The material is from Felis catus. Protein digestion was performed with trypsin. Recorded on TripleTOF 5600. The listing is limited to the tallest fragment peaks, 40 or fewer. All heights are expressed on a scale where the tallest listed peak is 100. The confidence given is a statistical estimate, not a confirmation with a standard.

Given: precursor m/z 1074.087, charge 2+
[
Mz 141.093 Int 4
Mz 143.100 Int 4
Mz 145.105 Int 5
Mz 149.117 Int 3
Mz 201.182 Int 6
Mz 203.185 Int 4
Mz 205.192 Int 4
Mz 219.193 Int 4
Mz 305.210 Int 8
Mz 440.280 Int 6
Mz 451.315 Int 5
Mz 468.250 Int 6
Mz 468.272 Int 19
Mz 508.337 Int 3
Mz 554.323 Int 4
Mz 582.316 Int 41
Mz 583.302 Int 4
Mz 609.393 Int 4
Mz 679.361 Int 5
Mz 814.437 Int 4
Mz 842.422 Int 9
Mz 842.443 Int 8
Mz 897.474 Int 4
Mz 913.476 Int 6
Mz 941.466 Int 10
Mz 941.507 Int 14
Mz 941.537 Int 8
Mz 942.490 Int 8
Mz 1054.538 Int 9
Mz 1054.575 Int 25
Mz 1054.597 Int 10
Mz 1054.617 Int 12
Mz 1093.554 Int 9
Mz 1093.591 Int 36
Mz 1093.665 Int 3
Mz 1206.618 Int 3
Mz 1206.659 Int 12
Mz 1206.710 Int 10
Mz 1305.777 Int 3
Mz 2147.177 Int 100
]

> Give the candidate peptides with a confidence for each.
1. [+304.2054]-YNPYVLPVQC[+57.0215]TGK[+304.2054] (very strong)

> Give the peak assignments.
305.210 [cleaved tag], 440.280 [a1], 451.315 [y1], 468.272 [b1], 508.337 [y2], 554.323 [a2], 582.316 [b2], 609.393 [y3], 679.361 [b3], 814.437 [a4], 842.443 [b4], 897.474 [y5], 941.507 [b5], 1054.597 [b6], 1093.591 [y7], 1206.659 [y8], 2147.177 [parent]

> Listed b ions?
b1, b2, b3, b4, b5 and b6.

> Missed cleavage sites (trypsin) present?
No missed sites.